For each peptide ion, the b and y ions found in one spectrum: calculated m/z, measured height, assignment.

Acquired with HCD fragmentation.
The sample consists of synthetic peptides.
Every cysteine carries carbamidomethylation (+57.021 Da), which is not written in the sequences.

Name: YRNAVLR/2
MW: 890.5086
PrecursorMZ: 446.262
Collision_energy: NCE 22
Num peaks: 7
175.119 97 y1
288.203 10 y2
434.215 6 b3
458.309 8 y4
572.352 48 y5
604.320 29 b5
717.404 100 b6

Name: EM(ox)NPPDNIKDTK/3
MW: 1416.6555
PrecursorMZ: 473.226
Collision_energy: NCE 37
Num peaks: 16
147.113 27 y1
248.160 100 y2
277.085 13 b2
359.708 1 y6++
363.187 18 y3
391.128 4 b3
417.222 2 y7++
465.748 32 y8++
488.181 1 b4
491.282 23 y4
514.275 55 y9++
604.366 8 y5
718.409 12 y6
833.436 13 y7
930.489 38 y8
1027.542 4 y9

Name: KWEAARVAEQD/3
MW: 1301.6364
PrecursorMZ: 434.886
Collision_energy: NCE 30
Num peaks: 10
134.045 60 y1
315.182 6 b2
371.703 21 b6++
421.238 21 b7++
444.224 6 b3
456.756 100 b8++
515.261 7 b4
521.277 49 b9++
585.307 8 b10++
586.298 3 b5

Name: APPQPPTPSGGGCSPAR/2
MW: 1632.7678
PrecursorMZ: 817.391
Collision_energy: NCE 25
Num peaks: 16
169.097 17 b2
175.119 1 y1
266.150 4 b3
394.208 43 b4
473.214 1 y10++
491.261 5 b5
620.791 100 y13++
689.362 3 b7
733.346 33 y15++
781.873 71 y16++
945.421 7 y10
1046.468 1 y11
1143.521 10 y12
1240.574 79 y13
1368.632 4 y14
1465.685 32 y15

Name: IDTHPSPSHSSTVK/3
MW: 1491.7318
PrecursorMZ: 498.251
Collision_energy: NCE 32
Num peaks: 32
147.113 49 y1
229.118 33 b2
246.181 10 y2
326.158 7 b6++
329.680 26 y6++
347.229 4 y3
373.196 4 y7++
374.685 1 b7++
418.201 1 b8++
421.722 73 y8++
434.261 11 y4
465.238 28 y9++
467.225 34 b4
486.730 9 b9++
513.764 100 y10++
521.293 50 y5
530.246 13 b10++
564.278 3 b5
582.294 22 y11++
624.286 9 b12++
632.818 16 y12++
651.310 11 b6
658.352 23 y6
673.820 3 b13++
690.331 58 y13++
745.384 12 y7
748.362 1 b7
835.394 13 b8
842.437 52 y8
929.469 15 y9
972.453 2 b9
1026.521 58 y10